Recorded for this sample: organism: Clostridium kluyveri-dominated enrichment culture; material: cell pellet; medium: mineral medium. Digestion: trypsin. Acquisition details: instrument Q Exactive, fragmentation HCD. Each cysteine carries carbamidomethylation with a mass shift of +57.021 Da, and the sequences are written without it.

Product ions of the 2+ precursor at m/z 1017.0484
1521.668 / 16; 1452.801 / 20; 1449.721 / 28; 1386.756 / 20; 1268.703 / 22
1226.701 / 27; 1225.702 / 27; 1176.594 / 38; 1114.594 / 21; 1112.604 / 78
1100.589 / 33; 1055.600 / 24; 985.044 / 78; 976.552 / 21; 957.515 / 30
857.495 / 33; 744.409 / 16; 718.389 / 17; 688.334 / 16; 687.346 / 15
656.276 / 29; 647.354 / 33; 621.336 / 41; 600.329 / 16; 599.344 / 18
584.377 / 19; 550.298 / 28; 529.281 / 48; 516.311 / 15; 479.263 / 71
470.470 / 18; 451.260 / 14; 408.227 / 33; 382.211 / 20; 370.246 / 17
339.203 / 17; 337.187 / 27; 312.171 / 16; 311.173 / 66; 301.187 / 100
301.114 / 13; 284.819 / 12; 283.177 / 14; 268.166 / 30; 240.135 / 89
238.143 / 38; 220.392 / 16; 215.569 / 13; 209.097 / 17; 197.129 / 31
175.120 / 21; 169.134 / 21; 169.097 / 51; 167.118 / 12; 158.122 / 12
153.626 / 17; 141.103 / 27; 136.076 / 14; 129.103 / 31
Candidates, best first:
* KGLATLCIGGGM(ox)GTALIVER | 0.90
PTMs: oxidation on M12
Formula: C86H153N25O27S2
Intensity explained: 21%
Backbone bonds with an ion: 6 of 19
Observed mass: 2032.082 Da
Assignments: {"y1 +R": 175.120, "y4 +IVE": 516.311, "y14": 1449.721, "b4": 370.246, "b6 +TL": 584.377, "b7 +C": 744.409, "b8 +I": 857.495, "y12-64": 1112.604, "b2-17": 169.097, "prec-64^2+": 985.044}